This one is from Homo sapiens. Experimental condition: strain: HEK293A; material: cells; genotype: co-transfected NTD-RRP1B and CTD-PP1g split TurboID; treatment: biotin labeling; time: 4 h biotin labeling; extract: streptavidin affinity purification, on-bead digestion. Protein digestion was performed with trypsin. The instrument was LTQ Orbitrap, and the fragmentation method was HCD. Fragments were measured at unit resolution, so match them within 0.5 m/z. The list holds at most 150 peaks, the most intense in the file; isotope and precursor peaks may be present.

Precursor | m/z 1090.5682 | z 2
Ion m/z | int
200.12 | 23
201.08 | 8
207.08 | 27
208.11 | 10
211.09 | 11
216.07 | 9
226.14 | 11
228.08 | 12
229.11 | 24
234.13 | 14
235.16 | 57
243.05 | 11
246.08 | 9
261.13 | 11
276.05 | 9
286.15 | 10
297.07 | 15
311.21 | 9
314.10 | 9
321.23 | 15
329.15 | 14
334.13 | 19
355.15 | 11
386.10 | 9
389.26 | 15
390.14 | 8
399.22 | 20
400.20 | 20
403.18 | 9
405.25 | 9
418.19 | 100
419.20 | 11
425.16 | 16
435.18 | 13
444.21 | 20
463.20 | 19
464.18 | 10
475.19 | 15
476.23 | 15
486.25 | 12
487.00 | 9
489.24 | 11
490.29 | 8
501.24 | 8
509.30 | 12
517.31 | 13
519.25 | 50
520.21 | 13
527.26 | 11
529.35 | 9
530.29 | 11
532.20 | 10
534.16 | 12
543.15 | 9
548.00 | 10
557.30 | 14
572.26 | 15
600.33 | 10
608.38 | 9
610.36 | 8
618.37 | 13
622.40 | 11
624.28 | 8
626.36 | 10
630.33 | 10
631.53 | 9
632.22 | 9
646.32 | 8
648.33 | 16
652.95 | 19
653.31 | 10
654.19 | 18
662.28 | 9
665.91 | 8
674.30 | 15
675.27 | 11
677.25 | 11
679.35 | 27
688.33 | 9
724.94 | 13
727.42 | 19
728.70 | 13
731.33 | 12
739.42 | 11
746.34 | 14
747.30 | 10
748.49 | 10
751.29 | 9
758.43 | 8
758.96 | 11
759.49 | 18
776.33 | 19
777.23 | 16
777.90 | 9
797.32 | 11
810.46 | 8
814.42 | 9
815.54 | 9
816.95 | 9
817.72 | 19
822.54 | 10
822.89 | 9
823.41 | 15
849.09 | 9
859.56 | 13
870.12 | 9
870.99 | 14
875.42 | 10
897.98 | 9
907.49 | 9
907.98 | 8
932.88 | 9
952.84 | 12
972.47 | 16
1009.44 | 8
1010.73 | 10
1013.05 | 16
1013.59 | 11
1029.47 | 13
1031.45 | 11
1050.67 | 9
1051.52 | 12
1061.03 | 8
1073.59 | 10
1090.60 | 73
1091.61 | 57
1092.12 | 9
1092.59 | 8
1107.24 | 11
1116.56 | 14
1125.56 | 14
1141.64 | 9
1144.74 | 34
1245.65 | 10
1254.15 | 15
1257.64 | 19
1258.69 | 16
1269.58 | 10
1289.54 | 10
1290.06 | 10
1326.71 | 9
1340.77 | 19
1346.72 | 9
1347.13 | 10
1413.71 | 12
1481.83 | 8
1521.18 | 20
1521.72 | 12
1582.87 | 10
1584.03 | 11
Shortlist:
#1 AYVEANQM(ox)LGDLIKVTPSSK (0.99)
Modified residues: oxidation on M8; Cleavages seen: 14 of 19; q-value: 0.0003; Protein's organism: Homo sapiens; Neutral mass: 2179.122 Da; Order taken from the database: A1-Y2, G10-I13, S19-K20
Annotated peaks: 207.08 a2 | 216.07 y2-H2O | 234.13 y2 | 235.16 b2 | 321.23 y3 | 334.13 b3 | 418.19 y4 | 419.20 y4 M+1 | 435.18 a4 | 463.20 b4 | 501.24 y5-H2O | 519.25 y5 | 520.21 y5 M+1 | 534.16 b5 | 600.33 y6-H2O | 618.37 y6 | 630.33 b6-H2O | 648.33 b6 | 746.34 y7 | 776.33 b7 | 859.56 y8 or y16 2+ | 1144.74 y11 | 1257.64 y12 | 1258.69 y12 M+1